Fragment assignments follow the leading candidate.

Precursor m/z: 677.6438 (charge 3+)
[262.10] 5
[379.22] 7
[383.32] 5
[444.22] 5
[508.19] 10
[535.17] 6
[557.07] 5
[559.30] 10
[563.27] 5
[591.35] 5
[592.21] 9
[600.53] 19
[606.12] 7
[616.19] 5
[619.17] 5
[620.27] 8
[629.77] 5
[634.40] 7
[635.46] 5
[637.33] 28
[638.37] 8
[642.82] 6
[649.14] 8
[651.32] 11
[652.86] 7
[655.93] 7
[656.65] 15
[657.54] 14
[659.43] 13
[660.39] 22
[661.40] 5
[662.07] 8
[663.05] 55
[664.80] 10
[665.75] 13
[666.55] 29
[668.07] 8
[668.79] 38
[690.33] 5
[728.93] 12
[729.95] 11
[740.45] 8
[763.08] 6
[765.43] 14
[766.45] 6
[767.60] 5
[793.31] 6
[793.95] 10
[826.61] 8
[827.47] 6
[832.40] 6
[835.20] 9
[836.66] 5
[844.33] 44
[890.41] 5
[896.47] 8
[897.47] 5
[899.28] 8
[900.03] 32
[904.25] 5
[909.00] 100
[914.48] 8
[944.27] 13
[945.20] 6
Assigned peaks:
mz,ion
379.22,y3
508.19,y4
637.33,y5
765.43,y6
896.47,y7
600.53,y10 2+
664.80,y11 2+
728.93,y12 2+
844.33,y14 2+
944.27,y16 2+
832.40,b7
559.30,b10-H2O 2+
638.37,y5 M+1
766.45,y6 M+1
897.47,y7 M+1
Peptide call: [Carbamidomethyl]-SAETEKEMATMKEEFGR
Conf.: 55%
Also possible: SAE[Carbamidomethyl]TEKEMATMKEEFGR (25%)

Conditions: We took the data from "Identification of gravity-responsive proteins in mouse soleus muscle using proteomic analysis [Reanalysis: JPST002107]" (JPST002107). The sample comes from Mus musculus. The sample: strain: C57BL/6J; material: soleus muscle; treatment: hypergravity. The peptides result from digestion with trypsin. The peptides were measured on LTQ Orbitrap Elite. Expect fragment mass errors of up to 0.5 m/z.